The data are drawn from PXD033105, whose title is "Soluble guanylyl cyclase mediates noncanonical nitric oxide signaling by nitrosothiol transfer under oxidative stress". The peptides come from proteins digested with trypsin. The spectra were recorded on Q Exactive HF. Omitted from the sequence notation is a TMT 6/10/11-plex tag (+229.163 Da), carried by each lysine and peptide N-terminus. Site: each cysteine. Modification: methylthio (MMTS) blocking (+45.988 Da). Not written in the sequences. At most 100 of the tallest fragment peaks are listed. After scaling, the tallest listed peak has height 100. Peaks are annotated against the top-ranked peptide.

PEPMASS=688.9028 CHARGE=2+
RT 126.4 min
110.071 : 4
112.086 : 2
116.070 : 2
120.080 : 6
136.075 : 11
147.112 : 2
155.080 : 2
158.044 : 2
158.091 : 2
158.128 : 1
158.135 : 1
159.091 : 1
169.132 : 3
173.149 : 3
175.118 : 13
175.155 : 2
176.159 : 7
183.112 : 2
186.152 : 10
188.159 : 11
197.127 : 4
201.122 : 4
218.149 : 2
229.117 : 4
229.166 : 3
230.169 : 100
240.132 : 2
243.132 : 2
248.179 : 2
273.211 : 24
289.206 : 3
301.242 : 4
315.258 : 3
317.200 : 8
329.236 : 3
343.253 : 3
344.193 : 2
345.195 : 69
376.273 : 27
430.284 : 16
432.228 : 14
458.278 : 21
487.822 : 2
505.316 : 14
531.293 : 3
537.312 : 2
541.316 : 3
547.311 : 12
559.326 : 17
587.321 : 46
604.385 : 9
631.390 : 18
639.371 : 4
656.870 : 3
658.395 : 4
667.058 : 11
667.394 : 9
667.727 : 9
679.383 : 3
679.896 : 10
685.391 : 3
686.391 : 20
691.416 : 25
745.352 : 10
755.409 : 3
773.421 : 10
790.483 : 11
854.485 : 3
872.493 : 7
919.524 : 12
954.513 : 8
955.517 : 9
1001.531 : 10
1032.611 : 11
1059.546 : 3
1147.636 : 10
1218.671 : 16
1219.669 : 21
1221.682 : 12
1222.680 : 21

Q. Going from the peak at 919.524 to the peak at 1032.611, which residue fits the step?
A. A gap of 113.087 fits leucine or isoleucine (L/I), residue mass 113.084.

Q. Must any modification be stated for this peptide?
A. No, none to report.

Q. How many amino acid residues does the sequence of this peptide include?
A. 8 residues in total.

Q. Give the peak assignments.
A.
376.273  y1 +K
505.316  y2 +E
604.385  y3 +V
691.416  y4 +S
790.483  y5 +V
919.524  y6 +E
1032.611  y7 +L
345.195  b1 +D
458.278  b2 +L
587.321  b3 +E
686.391  b4 +V
773.421  b5 +S
872.493  b6 +V
1001.531  b7 +E
755.409  b5-18
854.485  b6-18
317.200  a1
430.284  a2
559.326  a3
658.395  a4
679.896  parent-18(2+)
201.122  int EV-28
229.117  int EV
243.132  int LE
230.169  intact tag

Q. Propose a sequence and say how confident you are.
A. DLEVSVEK [very high]

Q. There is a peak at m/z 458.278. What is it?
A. m/z 458.278 is assigned as b2, that is, the first 2 residues (DL), charge 1+.

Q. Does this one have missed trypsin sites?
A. No, none.

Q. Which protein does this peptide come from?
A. BAG family molecular chaperone regulator 1 (Bag1, B0K019, Rattus norvegicus), residues 248 to 255 (other genes whose proteins hold it: 1).

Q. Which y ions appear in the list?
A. y1, y2, y3, y4, y5, y6 and y7.